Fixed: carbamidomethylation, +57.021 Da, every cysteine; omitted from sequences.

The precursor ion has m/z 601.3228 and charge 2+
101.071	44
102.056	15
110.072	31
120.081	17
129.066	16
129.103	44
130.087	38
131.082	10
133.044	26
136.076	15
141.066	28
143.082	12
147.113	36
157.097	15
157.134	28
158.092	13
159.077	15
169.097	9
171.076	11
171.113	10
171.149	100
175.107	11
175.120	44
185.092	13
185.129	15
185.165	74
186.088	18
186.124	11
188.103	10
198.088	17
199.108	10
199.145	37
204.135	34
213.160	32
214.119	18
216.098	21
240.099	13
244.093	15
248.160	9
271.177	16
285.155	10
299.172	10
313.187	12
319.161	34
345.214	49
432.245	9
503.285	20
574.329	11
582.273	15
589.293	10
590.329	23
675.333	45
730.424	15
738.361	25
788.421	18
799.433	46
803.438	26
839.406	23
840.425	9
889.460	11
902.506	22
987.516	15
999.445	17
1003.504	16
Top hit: VVNTLGDAIDGK, 99%
Calculated mass: 1200.6350 Da
Precursor mass error: -3.3 ppm
Explained intensity: 33%
Backbone bonds with an ion: 9 of 11
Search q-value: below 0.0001
Protein: ATP synthase subunit alpha (atpA, Q7WEM7)
Taxon: Bordetella bronchiseptica
Precursor neutral mass: 1200.631 Da
Identified fragments:
171.15 a2
675.33 y7
129.10 y1-H2O
130.09 y1-NH3
199.15 b2
147.11 y1
204.14 y2
319.16 y3
503.29 y5
788.42 y8
1003.50 y10
244.09 internal-GDA
313.19 b3
889.46 y9
186.12 y2-H2O
432.25 y4

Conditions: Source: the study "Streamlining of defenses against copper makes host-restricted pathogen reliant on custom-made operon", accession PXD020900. The sample derives from Bordetella bronchiseptica. Proteins were subjected to digestion with trypsin. The instrument was Q Exactive.